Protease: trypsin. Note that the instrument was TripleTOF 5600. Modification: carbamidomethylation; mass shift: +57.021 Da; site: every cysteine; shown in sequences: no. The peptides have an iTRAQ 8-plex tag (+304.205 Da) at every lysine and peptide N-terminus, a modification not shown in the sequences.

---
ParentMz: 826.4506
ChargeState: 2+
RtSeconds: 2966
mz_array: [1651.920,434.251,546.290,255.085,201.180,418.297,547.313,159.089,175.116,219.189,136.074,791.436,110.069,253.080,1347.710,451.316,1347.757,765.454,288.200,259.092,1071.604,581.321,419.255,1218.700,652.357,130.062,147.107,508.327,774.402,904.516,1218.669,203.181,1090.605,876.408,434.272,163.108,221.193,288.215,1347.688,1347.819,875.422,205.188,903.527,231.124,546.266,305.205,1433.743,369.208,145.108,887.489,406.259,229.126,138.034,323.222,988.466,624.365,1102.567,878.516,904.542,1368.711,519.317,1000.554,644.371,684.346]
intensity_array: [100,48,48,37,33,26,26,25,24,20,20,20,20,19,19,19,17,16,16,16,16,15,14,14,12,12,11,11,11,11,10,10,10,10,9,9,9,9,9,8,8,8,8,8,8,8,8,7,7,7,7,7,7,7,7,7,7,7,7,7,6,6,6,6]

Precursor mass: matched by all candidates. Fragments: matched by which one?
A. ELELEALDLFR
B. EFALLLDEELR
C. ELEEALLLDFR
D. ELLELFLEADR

Option: B; peptide: EFALLLDEELR.

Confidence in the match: 99%
Fragment ions:
mz,ion
175.116,y1+
288.200,y2+
546.290,y4+
774.402,y6+
887.489,y7+
1000.554,y8+
1071.604,y9+
1218.669,y10+
434.251,b1+
581.321,b2+
652.357,b3+
765.454,b4+
878.516,b5+
406.259,a1+
624.365,a3+
1651.920,precursor+